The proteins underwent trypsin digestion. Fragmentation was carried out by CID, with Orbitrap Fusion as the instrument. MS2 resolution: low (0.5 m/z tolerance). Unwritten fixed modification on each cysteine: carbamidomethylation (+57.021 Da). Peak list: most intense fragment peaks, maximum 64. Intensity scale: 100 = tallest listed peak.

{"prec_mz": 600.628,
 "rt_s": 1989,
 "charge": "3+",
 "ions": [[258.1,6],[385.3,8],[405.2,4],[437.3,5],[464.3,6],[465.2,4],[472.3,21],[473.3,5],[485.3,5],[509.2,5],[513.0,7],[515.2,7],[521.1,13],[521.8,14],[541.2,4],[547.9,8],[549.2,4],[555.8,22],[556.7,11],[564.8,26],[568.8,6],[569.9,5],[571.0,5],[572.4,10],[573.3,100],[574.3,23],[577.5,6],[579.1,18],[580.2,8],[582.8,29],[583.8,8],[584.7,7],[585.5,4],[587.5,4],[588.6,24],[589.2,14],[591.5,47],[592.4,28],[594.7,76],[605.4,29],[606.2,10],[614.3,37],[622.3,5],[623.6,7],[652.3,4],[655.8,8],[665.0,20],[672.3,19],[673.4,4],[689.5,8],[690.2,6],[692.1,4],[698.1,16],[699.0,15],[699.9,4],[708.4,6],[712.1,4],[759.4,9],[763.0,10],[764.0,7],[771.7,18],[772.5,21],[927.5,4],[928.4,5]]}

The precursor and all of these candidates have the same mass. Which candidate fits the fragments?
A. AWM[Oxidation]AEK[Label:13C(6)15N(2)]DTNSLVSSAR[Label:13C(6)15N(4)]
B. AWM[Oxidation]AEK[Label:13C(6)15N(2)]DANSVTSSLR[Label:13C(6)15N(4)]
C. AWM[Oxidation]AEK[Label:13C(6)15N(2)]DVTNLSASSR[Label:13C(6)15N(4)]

B, which is AWM[Oxidation]AEK[Label:13C(6)15N(2)]DANSVTSSLR[Label:13C(6)15N(4)]. b and y ions matched: 8 for A, 18 for B and 7 for C.

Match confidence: 99%
Marked peaks: 258.1 is b(2), 385.3 is y(3), 405.2 is b(3), 437.3 is y(8)++, 472.3 is y(4), 473.3 is y(4) isotope, 555.8 is b(10)-H2O++, 564.8 is b(10)++, 573.3 is y(5), 574.3 is y(5) isotope, 594.7 is precursor-H2O+++, 605.4 is b(5) or b(11)-H2O++, 614.3 is b(11)++, 655.8 is b(12)-H2O++, 665.0 is b(12)++, 672.3 is y(6), 673.4 is y(6) isotope, 689.5 is y(13)-H2O++, 708.4 is b(13)++, 759.4 is y(7), 763.0 is y(14)-H2O++, 927.5 is b(8)